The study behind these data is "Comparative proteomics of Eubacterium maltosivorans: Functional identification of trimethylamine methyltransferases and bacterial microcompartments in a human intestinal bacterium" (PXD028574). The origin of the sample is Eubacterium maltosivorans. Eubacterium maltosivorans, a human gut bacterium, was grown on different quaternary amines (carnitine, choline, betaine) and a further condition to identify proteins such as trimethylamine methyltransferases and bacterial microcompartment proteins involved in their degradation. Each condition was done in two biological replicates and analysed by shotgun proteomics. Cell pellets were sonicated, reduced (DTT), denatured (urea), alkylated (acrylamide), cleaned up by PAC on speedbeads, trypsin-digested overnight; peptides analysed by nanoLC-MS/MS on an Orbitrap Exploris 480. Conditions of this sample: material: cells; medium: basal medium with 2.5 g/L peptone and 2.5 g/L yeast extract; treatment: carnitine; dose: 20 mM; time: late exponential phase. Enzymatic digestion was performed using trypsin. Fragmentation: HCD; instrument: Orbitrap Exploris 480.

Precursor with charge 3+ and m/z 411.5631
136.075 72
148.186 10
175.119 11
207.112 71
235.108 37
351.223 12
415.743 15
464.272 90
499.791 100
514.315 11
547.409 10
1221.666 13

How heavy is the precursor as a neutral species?
From (m/z − 1.00728) × 3 we get 1231.667 Da.

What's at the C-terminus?
The residue is arginine (R).

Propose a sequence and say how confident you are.
AYAPEAVSLRR (prob. 99%)

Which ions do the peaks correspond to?
175.12 is y1 | 351.22 is y6 2+ | 415.74 is y7 2+ | 464.27 is y8 2+ | 499.79 is y9 2+ | 235.11 is b2 | 514.32 is y4-NH3 | 207.11 is a2 | 136.08 is imm(Y)

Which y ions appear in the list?
y1, y6, y7, y8 and y9.

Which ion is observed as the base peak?
m/z 499.791 = y9 2+; the last 9 residues (APEAVSLRR), charge 2+.

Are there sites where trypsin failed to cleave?
1, on the C-terminal side of R10.